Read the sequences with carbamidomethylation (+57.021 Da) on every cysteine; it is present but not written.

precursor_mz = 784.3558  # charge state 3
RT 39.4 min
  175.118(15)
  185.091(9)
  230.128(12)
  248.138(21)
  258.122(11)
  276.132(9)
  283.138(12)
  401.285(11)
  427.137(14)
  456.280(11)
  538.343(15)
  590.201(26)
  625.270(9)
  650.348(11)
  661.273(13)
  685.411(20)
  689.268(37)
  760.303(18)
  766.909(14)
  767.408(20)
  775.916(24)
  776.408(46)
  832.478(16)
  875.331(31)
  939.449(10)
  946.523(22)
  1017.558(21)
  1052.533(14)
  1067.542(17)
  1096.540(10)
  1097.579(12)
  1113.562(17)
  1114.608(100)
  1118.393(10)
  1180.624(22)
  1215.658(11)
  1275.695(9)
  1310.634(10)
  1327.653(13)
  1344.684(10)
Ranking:
1. [Formyl]-HNM[Oxidation]YVADCTTPANFFHLLR (confidence 0.80)
2. [Formyl]-H[Oxidation]NMYVADCTTPANFFHLLR (confidence 0.05)
The fragments leave the site open.
Protein's organism: Flavobacterium johnsoniae
Measured neutral mass: 2350.046 Da
Explained peaks under the best match:
y1 175.118
internal-PAN 283.138
y3 401.285
b3 427.137
y4 538.343
b4 590.201
b5-64 625.270
y11-17^2 650.348
a5 661.273
y5 685.411
b5 689.268
b6 760.303
y6 832.478
b7 875.331
y7 946.523
y8 1017.558
y9-17 1097.579
y9 1114.608
b9-18 1118.393
y10 1215.658

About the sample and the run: Sampled organism(s): Flavobacterium johnsoniae UW101. Sample conditions: strain: UW101; material: soluble fraction; extract: SDS-PAGE gel bands, trypsin digest. Proteins were proteolysed with trypsin. Tandem mass spectra were obtained on Orbitrap Fusion Lumos.